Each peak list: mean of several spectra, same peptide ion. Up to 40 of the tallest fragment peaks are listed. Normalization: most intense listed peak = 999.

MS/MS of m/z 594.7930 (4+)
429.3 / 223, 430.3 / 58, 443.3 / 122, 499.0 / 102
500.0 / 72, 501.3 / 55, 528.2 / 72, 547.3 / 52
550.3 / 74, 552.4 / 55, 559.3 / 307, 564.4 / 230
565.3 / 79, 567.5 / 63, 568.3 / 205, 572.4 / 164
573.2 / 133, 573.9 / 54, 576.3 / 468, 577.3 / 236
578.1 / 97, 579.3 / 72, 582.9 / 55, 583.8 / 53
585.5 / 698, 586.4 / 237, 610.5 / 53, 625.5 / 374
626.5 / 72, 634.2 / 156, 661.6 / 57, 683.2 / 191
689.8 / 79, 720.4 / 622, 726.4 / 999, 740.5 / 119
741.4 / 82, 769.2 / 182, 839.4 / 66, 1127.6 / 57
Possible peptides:
* AEEM[Oxidation]ALSHLEPQNAVVLHEDK, probability 99%
Elemental formula: C101H162N28O36S
Calculated monoisotopic mass: 2375.1427 Da
Share of listed intensity explained: 38%
Species: Schizosaccharomyces pombe
Order taken from the database: A1-E2, L6-H8, P11-A14, V16-L17, H18-K21
Interpreted peaks:
m/z 443.3: b8²⁺
m/z 528.2: y4
m/z 564.4: b10²⁺
m/z 610.5: y16³⁺
m/z 625.5: y11²⁺
m/z 634.2: y17³⁺
m/z 683.2: y18³⁺
m/z 689.8: y12²⁺
m/z 726.4: y19³⁺
m/z 740.5: y6
m/z 769.2: y20³⁺ or b14²⁺
m/z 839.4: y7
m/z 1127.6: b10

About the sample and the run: The sample derives from Schizosaccharomyces pombe. Fragmentation method: CID. Low-resolution MS/MS; allow 0.5 m/z on fragment masses.